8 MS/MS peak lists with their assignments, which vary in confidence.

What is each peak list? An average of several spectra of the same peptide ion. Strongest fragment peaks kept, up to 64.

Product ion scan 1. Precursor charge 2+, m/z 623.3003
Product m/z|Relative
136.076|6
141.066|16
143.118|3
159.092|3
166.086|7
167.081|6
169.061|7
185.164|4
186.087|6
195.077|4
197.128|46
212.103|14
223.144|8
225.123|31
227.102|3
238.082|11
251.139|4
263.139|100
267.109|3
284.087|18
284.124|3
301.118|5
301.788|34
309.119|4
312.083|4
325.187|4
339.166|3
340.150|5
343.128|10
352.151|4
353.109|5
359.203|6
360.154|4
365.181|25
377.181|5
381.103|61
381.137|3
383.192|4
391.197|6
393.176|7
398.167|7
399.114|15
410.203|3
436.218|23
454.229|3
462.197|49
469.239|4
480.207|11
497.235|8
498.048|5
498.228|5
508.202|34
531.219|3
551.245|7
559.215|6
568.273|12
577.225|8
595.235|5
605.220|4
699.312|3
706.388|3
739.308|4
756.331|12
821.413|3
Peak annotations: {"y1": 166.086, "b2-NH3": 195.077, "b2": 212.103, "y2": 263.139, "internal PEG": 284.124, "internal INP": 325.187, "y3-NH3": 360.154, "y3": 377.181, "b4-NH3": 381.137, "internal PEGV": 383.192, "b4": 398.167, "internal PEGVA": 454.229, "a5": 469.239, "b5-NH3": 480.207, "b5": 497.235, "b6-NH3": 551.245, "b6": 568.273, "b7": 699.312, "b8-NH3": 739.308, "b8": 756.331}
Likeliest peptide: NPEGVAMGINPF (0.99)
Calculated mass: 1244.5860 Da; Protein: Sulfate adenylyltransferase subunit 2 (cysD, P21156); Species: Escherichia coli

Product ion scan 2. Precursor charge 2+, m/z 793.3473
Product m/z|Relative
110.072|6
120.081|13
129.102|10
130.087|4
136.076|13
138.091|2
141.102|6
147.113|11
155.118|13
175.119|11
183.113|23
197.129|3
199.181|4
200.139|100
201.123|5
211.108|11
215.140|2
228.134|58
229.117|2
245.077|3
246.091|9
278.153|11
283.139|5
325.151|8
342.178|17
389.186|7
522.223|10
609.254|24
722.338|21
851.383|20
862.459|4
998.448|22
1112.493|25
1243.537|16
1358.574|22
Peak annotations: {"immonium F": 120.081, "y1-H2O": 129.102, "y1-NH3": 130.087, "y1": 147.113, "internal LS-H2O": 183.113, "a2": 200.139, "internal LS": 201.123, "b2-NH3": 211.108, "b2": 228.134, "internal LN[Deamidated]": 229.117, "internal DE": 245.077, "internal MN": 246.091, "y2": 278.153, "b3-H2O": 325.151, "y3-H2O": 389.186, "y4": 522.223, "y5": 609.254, "y6": 722.338, "y7": 851.383, "y8": 998.448, "y9": 1112.493, "y10": 1243.537}
Likeliest peptide: NLN[Deamidated]MNFELSDEMK (0.90) or NLNMN[Deamidated]FELSDEMK (0.10)
Calculated mass: 1584.6800 Da; Protein: Glutamate/aspartate import solute-binding protein (gltI, P37902); Species: Escherichia coli

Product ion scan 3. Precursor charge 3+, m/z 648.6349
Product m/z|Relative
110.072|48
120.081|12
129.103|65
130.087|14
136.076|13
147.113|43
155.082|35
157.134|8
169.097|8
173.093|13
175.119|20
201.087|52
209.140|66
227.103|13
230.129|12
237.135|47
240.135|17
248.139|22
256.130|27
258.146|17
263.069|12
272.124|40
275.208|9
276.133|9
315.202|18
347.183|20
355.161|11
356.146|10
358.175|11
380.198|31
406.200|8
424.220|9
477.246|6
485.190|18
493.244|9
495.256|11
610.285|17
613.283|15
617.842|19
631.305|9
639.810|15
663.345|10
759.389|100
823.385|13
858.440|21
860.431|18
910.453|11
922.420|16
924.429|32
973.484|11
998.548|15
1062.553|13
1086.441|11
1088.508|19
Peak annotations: {"y1-H2O": 129.103, "y1-NH3": 130.087, "y1": 147.113, "b2": 155.082, "internal PAA": 240.135, "b3": 256.130, "y4-H2O(2+)": 258.146, "y2": 275.208, "internal PAAD": 355.161, "internal PEE": 356.146, "y6(2+)": 380.198, "b5": 424.220, "b6-H2O": 477.246, "internal PEEE": 485.190, "b6": 495.256, "b7": 610.285, "internal PEEEK": 613.283, "y6": 759.389, "y8": 973.484, "b11": 1086.441, "y9": 1088.508}
Likeliest peptide: PGTPAADM[Oxidation]VDDVPEEEKK (0.99)
Calculated mass: 1942.8830 Da; Protein: tRNA-2-methylthio-N(6)-dimethylallyladenosine synthase (miaB, P0AEI1); Species: Escherichia coli

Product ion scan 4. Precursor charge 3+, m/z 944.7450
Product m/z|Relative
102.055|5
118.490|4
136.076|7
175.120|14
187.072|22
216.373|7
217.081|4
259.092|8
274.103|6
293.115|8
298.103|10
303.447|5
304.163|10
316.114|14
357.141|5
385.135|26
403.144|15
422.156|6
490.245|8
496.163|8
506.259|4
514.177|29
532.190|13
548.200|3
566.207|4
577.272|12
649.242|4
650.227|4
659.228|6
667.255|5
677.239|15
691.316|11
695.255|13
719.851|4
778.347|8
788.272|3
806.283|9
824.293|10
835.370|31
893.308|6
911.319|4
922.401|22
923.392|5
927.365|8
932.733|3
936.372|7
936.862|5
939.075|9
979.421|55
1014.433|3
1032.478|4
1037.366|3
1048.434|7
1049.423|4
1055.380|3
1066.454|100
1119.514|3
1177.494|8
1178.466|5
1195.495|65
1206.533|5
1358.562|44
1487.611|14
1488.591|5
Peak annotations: {"immonium Y": 136.076, "y6": 506.259, "precursor-NH3(3+)": 939.075, "y22(2+)": 1014.433, "y11": 1032.478, "y12": 1119.514, "y13": 1206.533}
Likeliest peptide: PGSGQSSGFGQYGSGSGQSSGFGQHGSGTGK (0.60)

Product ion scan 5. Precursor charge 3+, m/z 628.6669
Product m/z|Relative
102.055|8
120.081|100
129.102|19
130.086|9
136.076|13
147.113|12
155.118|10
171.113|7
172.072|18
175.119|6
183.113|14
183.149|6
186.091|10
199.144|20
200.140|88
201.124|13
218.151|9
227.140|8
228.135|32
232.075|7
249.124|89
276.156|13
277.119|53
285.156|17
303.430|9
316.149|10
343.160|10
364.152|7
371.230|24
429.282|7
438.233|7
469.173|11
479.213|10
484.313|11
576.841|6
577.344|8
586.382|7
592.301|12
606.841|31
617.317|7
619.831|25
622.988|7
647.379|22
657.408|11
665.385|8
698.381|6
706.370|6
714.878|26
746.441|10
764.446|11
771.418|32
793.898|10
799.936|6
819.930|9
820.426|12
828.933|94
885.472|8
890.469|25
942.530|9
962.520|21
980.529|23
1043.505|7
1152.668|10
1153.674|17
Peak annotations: {"immonium E": 102.055, "immonium F": 120.081, "y1-H2O": 129.102, "y1-NH3": 130.086, "immonium Y": 136.076, "y1": 147.113, "a2": 200.140, "y2-NH3": 201.124, "y2": 218.151, "b2": 228.135, "b3": 343.160, "internal EKL": 371.230, "y4": 438.233, "y10(2+)": 606.841, "precursor-NH3(3+)": 622.988, "y6": 698.381, "y12-NH3(2+)": 706.370, "y12(2+)": 714.878, "y13(2+)": 771.418, "y14-H2O(2+)": 819.930, "y14-NH3(2+)": 820.426, "y14(2+)": 828.933, "y15(2+)": 885.472}
Likeliest peptide: NLDITDTREKLFGYAK (0.99)
Calculated mass: 1882.9789 Da; Protein: Argininosuccinate synthase (argG, P0A6E4); Species: Escherichia coli

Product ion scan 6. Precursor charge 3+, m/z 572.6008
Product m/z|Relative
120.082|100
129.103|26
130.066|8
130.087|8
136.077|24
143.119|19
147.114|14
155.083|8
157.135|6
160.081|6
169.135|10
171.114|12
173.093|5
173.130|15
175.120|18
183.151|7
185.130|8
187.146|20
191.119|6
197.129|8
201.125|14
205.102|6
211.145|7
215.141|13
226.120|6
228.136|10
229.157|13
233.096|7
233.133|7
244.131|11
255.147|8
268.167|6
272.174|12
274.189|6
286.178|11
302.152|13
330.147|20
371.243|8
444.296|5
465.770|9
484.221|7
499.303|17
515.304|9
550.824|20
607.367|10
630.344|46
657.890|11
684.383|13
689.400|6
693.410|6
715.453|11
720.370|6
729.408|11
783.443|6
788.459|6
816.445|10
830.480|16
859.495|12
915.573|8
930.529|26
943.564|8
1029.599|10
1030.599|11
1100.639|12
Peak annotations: {"immonium F": 120.082, "immonium Y": 136.077, "y1": 175.120, "a2": 205.102, "b2": 233.096, "y2-NH3": 255.147, "y2": 272.174, "y3": 371.243, "y4": 499.303, "y5": 630.344, "y6": 729.408, "y7": 816.445}
Likeliest peptide: MTEFNYNSVMQVPR (0.99)
Calculated mass: 1714.7807 Da; Protein: Large ribosomal subunit protein uL5 (rplE, P62399); Species: Escherichia coli

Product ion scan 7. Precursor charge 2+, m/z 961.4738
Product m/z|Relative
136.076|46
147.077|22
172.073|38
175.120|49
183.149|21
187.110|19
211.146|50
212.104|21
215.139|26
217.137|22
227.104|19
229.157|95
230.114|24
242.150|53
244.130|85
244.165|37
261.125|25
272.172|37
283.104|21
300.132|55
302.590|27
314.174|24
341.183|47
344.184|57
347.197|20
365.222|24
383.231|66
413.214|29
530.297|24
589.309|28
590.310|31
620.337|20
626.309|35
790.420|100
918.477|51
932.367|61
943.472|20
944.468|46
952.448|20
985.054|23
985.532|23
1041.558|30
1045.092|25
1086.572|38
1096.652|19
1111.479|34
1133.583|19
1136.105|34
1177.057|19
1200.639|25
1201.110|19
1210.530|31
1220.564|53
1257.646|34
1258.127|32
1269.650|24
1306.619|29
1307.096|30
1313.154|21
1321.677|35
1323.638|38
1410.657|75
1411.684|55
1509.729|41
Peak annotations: {"immonium Y": 136.076, "b2": 172.073, "y1": 175.120, "b3-NH3": 283.104, "b3": 300.132, "y3": 347.197, "b4": 413.214, "precursor-H2O(2+)": 952.448, "y9": 1111.479, "y10": 1210.530, "y11-NH3": 1306.619, "y11": 1323.638, "y12": 1410.657, "y12 M+1": 1411.684, "y13": 1509.729}
Likeliest peptide: NGQLVSLVNDEGWYATR (0.99)
Calculated mass: 1920.9330 Da; Protein: 2-succinylbenzoate--CoA ligase (menE, P37353); Species: Escherichia coli

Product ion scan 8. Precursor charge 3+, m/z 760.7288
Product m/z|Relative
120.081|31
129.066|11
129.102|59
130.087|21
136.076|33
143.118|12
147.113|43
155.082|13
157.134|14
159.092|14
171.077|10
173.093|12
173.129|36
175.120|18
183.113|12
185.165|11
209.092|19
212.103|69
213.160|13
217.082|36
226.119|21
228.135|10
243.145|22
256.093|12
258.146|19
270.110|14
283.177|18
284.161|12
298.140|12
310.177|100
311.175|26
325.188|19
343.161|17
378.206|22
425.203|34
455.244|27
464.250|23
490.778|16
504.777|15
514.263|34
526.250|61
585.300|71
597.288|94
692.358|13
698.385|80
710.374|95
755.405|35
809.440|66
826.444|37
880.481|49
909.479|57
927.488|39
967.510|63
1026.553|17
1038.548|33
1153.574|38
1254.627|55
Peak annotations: {"internal GA": 129.066, "y1-H2O": 129.102, "y1-NH3": 130.087, "immonium Y": 136.076, "y1": 147.113, "internal AT-H2O": 155.082, "internal AT": 173.093, "internal VL-CO": 185.165, "internal VL": 213.160, "internal TD": 217.082, "b2-NH3": 226.119, "b2": 243.145, "internal SAV": 258.146, "y2": 310.177, "y2 M+1": 311.175, "internal GDVA": 343.161, "b8(2+)": 378.206, "y3": 425.203, "b10-H2O(2+)": 455.244, "b10(2+)": 464.250, "b11-H2O(2+)": 504.777, "b5": 514.263, "y4": 526.250, "b6": 585.300, "y5": 597.288, "y6-H2O": 692.358, "b7": 698.385, "y6": 710.374, "b8": 755.405, "y7": 809.440, "b9": 826.444, "y8": 880.481, "b10-H2O": 909.479, "b10": 927.488, "y9": 967.510, "b11": 1026.553, "y10": 1038.548, "y11": 1153.574, "y12": 1254.627}
Likeliest peptide: NKGDVAIGATVTDASAVLATDYK (0.99)
Calculated mass: 2279.1645 Da; Protein: Flagellar hook-associated protein 1 (flgK, P33235); Species: Escherichia coli

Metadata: The biological source of the sample is Escherichia coli. MS/MS fragmentation: HCD.